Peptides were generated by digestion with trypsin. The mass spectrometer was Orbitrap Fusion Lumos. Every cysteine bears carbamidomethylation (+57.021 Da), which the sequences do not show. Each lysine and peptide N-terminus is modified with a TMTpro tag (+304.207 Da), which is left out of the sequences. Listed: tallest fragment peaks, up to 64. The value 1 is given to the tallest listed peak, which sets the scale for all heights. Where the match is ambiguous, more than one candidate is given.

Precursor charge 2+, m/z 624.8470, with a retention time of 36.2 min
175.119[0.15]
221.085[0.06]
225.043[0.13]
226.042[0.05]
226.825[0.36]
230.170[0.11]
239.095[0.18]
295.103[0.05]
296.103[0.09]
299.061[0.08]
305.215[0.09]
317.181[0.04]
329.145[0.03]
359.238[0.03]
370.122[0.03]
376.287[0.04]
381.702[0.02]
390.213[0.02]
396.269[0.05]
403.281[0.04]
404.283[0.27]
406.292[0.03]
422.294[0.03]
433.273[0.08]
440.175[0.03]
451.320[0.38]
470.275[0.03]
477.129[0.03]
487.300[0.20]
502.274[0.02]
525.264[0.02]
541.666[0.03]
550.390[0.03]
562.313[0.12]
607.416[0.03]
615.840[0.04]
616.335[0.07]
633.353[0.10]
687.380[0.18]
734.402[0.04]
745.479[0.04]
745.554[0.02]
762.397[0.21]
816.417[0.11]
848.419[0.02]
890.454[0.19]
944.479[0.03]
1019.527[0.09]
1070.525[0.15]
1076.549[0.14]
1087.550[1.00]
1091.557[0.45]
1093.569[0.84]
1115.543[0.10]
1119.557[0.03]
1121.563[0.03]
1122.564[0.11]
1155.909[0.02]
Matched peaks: 762.397 b4, 487.300 y4, 890.454 b5, 687.380 y6, 175.119 y1, 562.313 b2, 816.417 y7, 633.353 b3, 305.215 tag ion, 433.273 b1, 616.335 y5, 615.840 precursor-18^2, 734.402 a4, 359.238 y3, 470.275 y4-17, 329.145 AEQ internal
Call: QEAEQLAR, 0.99
Modified residues: only the fixed ones
Precursor mass error: -0.0 ppm
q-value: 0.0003